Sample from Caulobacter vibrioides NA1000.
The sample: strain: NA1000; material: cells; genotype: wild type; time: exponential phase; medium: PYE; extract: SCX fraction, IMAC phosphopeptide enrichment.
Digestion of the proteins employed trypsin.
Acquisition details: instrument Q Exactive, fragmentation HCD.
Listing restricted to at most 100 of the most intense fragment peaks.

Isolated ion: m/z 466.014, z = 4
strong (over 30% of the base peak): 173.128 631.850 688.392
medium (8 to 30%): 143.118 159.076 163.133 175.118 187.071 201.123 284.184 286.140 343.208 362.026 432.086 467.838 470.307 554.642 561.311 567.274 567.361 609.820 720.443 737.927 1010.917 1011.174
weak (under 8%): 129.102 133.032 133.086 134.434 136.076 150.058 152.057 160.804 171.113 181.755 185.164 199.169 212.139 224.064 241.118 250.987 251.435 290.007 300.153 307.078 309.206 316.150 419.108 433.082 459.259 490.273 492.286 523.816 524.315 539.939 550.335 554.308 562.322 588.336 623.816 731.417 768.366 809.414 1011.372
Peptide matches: {"SLDAVLSEVSRHPPVVR": "confident"}
Calculated mass: 1860.0217 Da
Matched intensity: 63%
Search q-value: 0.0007
Protein's organism: Caulobacter vibrioides
Order not shown by the fragments: S1-L2, V9-H12, P14-V16
Ions assigned:
175.12,y1
470.31,y4
567.36,y5
284.18,y5(2+)
523.82,y9(2+)
588.34,y10(2+)
631.85,y11(2+)
688.39,y12(2+)
459.26,y12(3+)
737.93,y13(2+)
492.29,y13(3+)
554.31,y15(3+)
201.12,b2
316.15,b3
550.34,y5-NH3
173.13,a2
143.12,int. AV-CO
159.08,int. DA-CO
171.11,int. AV
187.07,int. DA
286.14,int. DAV
300.15,int. LDA
343.21,int. VSR